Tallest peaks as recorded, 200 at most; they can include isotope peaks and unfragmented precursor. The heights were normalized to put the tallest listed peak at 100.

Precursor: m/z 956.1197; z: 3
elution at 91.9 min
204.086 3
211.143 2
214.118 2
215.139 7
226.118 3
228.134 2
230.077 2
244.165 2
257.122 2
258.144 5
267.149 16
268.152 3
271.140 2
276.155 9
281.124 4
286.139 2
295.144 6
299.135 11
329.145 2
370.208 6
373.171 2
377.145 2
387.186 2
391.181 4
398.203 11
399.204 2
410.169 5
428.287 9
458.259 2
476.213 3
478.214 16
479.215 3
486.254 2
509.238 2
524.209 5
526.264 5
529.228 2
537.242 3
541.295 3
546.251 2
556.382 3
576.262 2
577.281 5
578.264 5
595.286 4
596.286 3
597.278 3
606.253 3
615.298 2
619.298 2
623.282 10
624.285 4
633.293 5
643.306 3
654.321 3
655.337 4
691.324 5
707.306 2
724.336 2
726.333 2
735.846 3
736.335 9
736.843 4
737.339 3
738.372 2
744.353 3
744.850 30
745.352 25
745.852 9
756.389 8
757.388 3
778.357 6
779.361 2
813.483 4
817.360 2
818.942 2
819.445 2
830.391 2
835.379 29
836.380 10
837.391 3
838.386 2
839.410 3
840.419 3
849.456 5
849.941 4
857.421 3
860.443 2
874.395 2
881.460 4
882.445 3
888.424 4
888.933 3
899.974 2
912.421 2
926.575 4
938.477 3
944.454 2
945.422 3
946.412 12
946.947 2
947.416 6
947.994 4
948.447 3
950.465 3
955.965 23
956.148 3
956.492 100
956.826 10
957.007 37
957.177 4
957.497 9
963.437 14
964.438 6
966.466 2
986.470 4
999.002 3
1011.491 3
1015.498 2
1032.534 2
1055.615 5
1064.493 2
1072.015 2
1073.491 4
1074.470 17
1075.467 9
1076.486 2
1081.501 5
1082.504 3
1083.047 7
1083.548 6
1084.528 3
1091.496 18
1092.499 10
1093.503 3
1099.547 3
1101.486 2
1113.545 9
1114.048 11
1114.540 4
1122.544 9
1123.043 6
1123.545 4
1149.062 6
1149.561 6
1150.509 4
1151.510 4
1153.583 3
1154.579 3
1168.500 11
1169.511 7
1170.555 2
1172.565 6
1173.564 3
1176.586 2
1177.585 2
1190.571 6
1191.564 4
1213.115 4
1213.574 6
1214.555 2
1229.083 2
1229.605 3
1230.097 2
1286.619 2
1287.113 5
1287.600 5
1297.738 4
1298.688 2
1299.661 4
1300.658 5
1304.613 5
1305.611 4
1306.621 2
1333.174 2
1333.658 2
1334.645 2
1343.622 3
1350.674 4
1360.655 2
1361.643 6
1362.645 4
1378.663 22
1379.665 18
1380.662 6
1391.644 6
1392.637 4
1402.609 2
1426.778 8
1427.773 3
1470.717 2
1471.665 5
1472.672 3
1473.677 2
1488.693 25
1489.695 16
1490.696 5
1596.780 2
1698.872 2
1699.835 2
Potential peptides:
1. FFDNVTNKDSPLPSNVQQGSNVSDEK	0.99
Mods: none
Calculated monoisotopic mass: 2865.3417 Da
Matched intensity: 57%
Bonds covered: 21 of 25
Protein: TBC1 domain family member 8B (TBC1D8B, Q0IIM8)
Residues: 709-734
Observed mass: 2865.337 Da
Residues whose order the peaks leave open: N7-K8, S10-P11, E25-K26
Fragment ions:
- 211.143: internal-PL
- 214.118: internal-NV
- 228.134: internal-VQ
- 230.077: internal-DN
- 257.122: internal-QQ
- 258.144: y2-H2O
- 267.149: a2
- 268.152: a2 isotope
- 276.155: y2
- 281.124: internal-PSN-H2O
- 295.144: b2
- 299.135: internal-PSN
- 329.145: internal-DNV
- 373.171: y3-H2O
- 377.145: internal-FDN
- 391.181: y3
- 398.203: internal-PSNV
- 399.204: internal-PSNV isotope
- 410.169: b3
- 476.213: internal-FDNV
- 478.214: y4
- 479.215: y4 isotope
- 524.209: b4
- 526.264: internal-PSNVQ
- 537.242: y10-H2O++
- 546.251: y10++
- 577.281: y5
- 595.286: a5
- 596.286: a5 isotope
- 606.253: b5-NH3
- 623.282: b5
- 624.285: b5 isotope
- 633.293: b11++
- 654.321: internal-PSNVQQ
- 691.324: y6
- 707.306: b6-NH3
- 724.336: b6
- 735.846: y14-H2O++
- 736.335: y14-NH3++
- 736.843: y14-NH3++ isotope
- 737.339: y14-NH3++ 2nd isotope
- 744.850: y14++
- 745.352: y14++ isotope
- 745.852: y14++ 2nd isotope
- 778.357: y7
- 779.361: y7 isotope
- 817.360: y8-H2O
- 830.391: b15-NH3++
- 835.379: y8
- 836.380: y8 isotope
- 888.424: b16++
- 888.933: b16++ isotope
- 938.477: a8
- 945.422: y9-H2O
- 946.412: y9-NH3
- 947.416: y9-NH3 isotope
- 948.447: b8-H2O
- 963.437: y9
- 964.438: y9 isotope
- 966.466: b8
- 1072.015: y20++
- 1073.491: y10-H2O
- 1074.470: y10-NH3
- 1075.467: y10-NH3 isotope
- 1081.501: b9
- 1082.504: b9 isotope
- 1091.496: y10
- 1092.499: y10 isotope
- 1093.503: y10 2nd isotope
- 1113.545: y21-H2O++
- 1114.048: y21-H2O++ isotope
- 1114.540: y21-H2O++ 2nd isotope
- 1122.544: y21++
- 1123.043: y21++ isotope
- 1123.545: y21++ 2nd isotope
- 1150.509: b10-H2O
- 1151.510: b10-NH3
- 1172.565: y11-H2O
- 1173.564: y11-H2O isotope
- 1190.571: y11
- 1191.564: y11 isotope
- 1229.083: y23++
- 1286.619: y24++
- 1287.113: b24-H2O++
- 1304.613: y12
- 1305.611: y12 isotope
- 1306.621: y12 2nd isotope
- 1350.674: a12
- 1360.655: b12-H2O
- 1361.643: b12-NH3
- 1362.645: b12-NH3 isotope
- 1378.663: b12
- 1379.665: b12 isotope
- 1380.662: b12 2nd isotope
- 1391.644: y13
- 1392.637: y13 isotope
- 1471.665: y14-NH3
- 1472.672: y14-NH3 isotope
- 1473.677: y14-NH3 2nd isotope
- 1488.693: y14
- 1489.695: y14 isotope
- 1490.696: y14 2nd isotope

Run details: The study covers Homo sapiens and Mus musculus. Digestion of the proteins employed trypsin. These spectra were measured on Q Exactive.